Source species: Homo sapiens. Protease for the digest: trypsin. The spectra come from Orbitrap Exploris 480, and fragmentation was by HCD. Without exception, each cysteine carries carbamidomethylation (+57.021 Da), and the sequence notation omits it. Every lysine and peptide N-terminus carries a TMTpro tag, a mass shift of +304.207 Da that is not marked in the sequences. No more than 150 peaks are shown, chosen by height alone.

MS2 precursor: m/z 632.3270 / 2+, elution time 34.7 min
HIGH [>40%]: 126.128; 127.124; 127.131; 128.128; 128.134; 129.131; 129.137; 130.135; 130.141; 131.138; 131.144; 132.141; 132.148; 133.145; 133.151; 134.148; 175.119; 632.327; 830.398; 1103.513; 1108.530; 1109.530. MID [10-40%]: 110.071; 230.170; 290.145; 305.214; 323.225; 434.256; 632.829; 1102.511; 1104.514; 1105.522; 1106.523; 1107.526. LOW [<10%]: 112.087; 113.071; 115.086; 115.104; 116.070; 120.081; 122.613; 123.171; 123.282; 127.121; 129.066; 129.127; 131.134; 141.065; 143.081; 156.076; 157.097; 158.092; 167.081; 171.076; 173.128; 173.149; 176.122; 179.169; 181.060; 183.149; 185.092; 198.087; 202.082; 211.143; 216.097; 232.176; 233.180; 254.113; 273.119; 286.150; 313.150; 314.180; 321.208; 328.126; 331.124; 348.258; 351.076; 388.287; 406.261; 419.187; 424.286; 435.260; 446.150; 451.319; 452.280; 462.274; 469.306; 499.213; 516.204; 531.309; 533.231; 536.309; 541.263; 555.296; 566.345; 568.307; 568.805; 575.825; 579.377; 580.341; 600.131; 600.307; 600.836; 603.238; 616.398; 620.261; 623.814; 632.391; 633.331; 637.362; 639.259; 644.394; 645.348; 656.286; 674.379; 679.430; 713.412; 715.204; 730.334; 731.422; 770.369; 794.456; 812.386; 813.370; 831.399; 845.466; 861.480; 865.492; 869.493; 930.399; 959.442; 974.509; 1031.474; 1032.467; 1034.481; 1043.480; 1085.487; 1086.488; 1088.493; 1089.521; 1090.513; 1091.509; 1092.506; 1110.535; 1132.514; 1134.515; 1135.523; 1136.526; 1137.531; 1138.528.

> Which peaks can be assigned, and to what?
175.119: y(1); 290.145: y(2); 419.187: y(3); 533.231: y(4); 620.261: y(5); 830.398: y(7); 434.256: b(1); 531.309: b(2); 644.394: b(3); 731.422: b(4); 845.466: b(5); 974.509: b(6); 158.092: y(1)-NH3; 273.119: y(2)-NH3; 516.204: y(4)-NH3; 603.238: y(5)-NH3; 812.386: y(7)-H2O; 813.370: y(7)-NH3; 713.412: b(4)-H2O; 406.261: a(1); 616.398: a(3); 623.814: p-NH3 2+; 632.327: p 2+; 331.124: internal SNE; 446.150: internal SNED; 541.263: internal PLSNE; 656.286: internal PLSNED; 112.087: immonium R-NH3; 305.214: tag ion; 126.128: reporter ion; 127.121: reporter ion; 127.124: reporter ion; 127.131: reporter ion; 128.128: reporter ion; 128.134: reporter ion; 129.127: reporter ion; 129.131: reporter ion; 129.137: reporter ion; 130.135: reporter ion; 130.141: reporter ion; 131.134: reporter ion; 131.138: reporter ion; 131.144: reporter ion; 132.141: reporter ion; 132.148: reporter ion; 133.145: reporter ion; 133.151: reporter ion; 134.148: reporter ion; 176.122: y(1) iso1; 435.260: b(1) iso1; 632.829: p 2+ iso1; 633.331: p 2+ iso2; 831.399: y(7) iso1

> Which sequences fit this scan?
EPLSNEDR (near certain, 99%)

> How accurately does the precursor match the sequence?
The calculated m/z comes out at 632.3286, for an error of -2.6 ppm.

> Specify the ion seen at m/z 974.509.
m/z 974.509 = b(6); the first 6 residues (EPLSNE), charge 1+.

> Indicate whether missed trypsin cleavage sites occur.
The peptide contains none.